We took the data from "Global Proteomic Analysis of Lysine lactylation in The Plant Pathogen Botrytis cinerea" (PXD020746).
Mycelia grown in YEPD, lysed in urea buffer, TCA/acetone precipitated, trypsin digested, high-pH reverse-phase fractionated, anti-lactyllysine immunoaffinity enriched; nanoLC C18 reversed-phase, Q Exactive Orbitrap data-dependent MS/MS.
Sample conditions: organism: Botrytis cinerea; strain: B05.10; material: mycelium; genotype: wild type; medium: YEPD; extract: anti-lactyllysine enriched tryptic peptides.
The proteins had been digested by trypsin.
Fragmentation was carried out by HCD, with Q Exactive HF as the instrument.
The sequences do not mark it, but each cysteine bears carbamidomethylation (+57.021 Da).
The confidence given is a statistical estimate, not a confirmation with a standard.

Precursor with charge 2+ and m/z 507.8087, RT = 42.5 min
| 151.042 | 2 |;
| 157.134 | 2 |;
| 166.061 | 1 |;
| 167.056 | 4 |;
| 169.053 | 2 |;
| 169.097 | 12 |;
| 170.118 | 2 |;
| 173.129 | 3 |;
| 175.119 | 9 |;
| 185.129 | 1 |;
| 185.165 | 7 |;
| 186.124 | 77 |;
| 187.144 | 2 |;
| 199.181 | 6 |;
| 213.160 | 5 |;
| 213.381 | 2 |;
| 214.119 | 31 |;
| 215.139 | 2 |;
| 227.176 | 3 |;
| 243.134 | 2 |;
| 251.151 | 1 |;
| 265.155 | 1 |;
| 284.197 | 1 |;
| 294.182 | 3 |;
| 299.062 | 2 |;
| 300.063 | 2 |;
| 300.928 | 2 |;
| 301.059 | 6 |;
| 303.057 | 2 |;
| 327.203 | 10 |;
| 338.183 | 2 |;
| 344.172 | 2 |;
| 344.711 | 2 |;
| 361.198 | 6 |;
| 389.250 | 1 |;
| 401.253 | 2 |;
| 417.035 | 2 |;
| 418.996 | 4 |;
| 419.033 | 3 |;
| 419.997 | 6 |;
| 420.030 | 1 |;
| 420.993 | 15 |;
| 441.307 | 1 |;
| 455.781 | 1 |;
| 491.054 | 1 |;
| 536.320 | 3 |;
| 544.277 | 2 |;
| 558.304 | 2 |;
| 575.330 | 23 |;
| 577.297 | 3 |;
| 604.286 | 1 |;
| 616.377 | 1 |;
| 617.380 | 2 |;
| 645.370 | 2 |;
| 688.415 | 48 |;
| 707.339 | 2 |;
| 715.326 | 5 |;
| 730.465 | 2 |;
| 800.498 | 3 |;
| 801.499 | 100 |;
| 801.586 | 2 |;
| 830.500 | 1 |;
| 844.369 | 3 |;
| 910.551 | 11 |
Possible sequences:
1. NVIIK[hydroxyisobutyryl]WR, probability 0.90
Modifications: hydroxyisobutyrylation on K5; Formula: C48H79N13O11; Precursor mass error: +0.6 ppm; Share of listed intensity explained: 71%; Backbone bonds with an ion: 5 of 6; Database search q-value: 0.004; Precursor neutral mass: 1013.603 Da; Residues whose order the peaks leave open: N1-V2
Fragment annotation:
| 151.042 | 2 | ?;
| 157.134 | 2 | ?;
| 166.061 | 1 | ?;
| 167.056 | 4 | ?;
| 169.053 | 2 | ?;
| 169.097 | 12 | ?;
| 170.118 | 2 | ?;
| 173.129 | 3 | ?;
| 175.119 | 9 | y1+;
| 185.129 | 1 | ?;
| 185.165 | 7 | VI-CO internal;
| 186.124 | 77 | a2+;
| 187.144 | 2 | ?;
| 199.181 | 6 | II-CO internal;
| 213.160 | 5 | VI internal;
| 213.381 | 2 | ?;
| 214.119 | 31 | b2+;
| 215.139 | 2 | ?;
| 227.176 | 3 | II internal;
| 243.134 | 2 | ?;
| 251.151 | 1 | ?;
| 265.155 | 1 | ?;
| 284.197 | 1 | ?;
| 294.182 | 3 | ?;
| 299.062 | 2 | ?;
| 300.063 | 2 | ?;
| 300.928 | 2 | ?;
| 301.059 | 6 | ?;
| 303.057 | 2 | ?;
| 327.203 | 10 | b3+;
| 338.183 | 2 | ?;
| 344.172 | 2 | y2-NH3+;
| 344.711 | 2 | y4++;
| 361.198 | 6 | y2+;
| 389.250 | 1 | ?;
| 401.253 | 2 | y5++;
| 417.035 | 2 | ?;
| 418.996 | 4 | ?;
| 419.033 | 3 | ?;
| 419.997 | 6 | ?;
| 420.030 | 1 | ?;
| 420.993 | 15 | ?;
| 441.307 | 1 | IIK[hydroxyisobutyryl] internal;
| 455.781 | 1 | ?;
| 491.054 | 1 | ?;
| 536.320 | 3 | ?;
| 544.277 | 2 | ?;
| 558.304 | 2 | y3-NH3+;
| 575.330 | 23 | y3+;
| 577.297 | 3 | ?;
| 604.286 | 1 | ?;
| 616.377 | 1 | ?;
| 617.380 | 2 | ?;
| 645.370 | 2 | ?;
| 688.415 | 48 | y4+;
| 707.339 | 2 | ?;
| 715.326 | 5 | ?;
| 730.465 | 2 | ?;
| 800.498 | 3 | ?;
| 801.499 | 100 | y5+;
| 801.586 | 2 | ?;
| 830.500 | 1 | ?;
| 844.369 | 3 | ?;
| 910.551 | 11 | ?